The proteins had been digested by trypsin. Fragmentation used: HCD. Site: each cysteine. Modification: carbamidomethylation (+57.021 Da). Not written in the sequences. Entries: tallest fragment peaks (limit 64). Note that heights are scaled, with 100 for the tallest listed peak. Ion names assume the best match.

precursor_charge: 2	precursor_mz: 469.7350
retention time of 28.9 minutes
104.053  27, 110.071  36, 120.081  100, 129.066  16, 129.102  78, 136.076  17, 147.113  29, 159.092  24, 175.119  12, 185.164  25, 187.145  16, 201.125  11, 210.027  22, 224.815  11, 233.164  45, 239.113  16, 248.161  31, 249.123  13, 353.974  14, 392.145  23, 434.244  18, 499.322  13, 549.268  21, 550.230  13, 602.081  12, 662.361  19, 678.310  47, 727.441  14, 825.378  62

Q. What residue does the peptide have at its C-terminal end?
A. K = lysine.

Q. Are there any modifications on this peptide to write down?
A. No, none to report.

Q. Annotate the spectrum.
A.
120.081 immonium F
129.102 y1-H2O
825.378 y6
678.310 y5
233.164 a2
248.161 y2
147.113 y1
159.092 immonium W
392.145 internal FED
549.268 y4
434.244 y3

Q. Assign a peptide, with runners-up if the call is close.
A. IFEDWTK
Confidence in the match: near certain

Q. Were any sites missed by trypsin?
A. Missed sites: 0.